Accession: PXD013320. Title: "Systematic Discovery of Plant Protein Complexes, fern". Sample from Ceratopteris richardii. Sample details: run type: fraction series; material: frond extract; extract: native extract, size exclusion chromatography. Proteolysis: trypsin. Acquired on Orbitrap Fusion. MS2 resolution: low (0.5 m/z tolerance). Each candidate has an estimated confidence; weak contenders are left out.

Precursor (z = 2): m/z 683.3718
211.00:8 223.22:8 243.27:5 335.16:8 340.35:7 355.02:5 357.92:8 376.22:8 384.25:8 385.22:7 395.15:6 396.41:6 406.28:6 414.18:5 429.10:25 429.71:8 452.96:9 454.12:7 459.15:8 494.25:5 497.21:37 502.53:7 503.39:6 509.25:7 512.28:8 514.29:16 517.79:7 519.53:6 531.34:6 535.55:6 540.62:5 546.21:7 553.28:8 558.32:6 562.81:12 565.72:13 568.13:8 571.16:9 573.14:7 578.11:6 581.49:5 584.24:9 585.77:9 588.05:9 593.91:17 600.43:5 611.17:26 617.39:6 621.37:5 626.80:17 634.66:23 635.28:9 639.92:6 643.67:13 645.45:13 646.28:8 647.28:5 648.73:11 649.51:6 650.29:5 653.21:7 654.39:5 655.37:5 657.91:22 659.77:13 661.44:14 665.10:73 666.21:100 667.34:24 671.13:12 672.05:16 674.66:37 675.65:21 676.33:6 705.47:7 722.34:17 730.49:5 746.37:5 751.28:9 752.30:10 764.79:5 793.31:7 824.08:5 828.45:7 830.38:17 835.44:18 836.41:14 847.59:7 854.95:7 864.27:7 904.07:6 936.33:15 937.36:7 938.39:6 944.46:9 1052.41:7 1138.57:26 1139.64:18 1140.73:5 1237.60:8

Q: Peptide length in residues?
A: 13 amino acid residues.

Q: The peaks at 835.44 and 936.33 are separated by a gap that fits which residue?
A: The residue mass of threonine (T) is 101.05, which matches the gap of 100.89.

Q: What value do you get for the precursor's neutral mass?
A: Using (m/z − 1.00728) × 2, the mass is 1364.729 Da.

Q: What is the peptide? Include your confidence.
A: KVTTTIGYGSPNK
Chance of being right: 99%
Runners-up: none found

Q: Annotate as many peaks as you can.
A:
- b5-NH3, 514.29
- b5, 531.34
- b11²⁺, 553.28
- y6, 665.10
- p-H2O²⁺, 674.66
- y7, 722.34
- y8, 835.44
- y9, 936.33
- y9 iso1, 937.36
- y11, 1138.57
- y11 iso1, 1139.64
- y12, 1237.60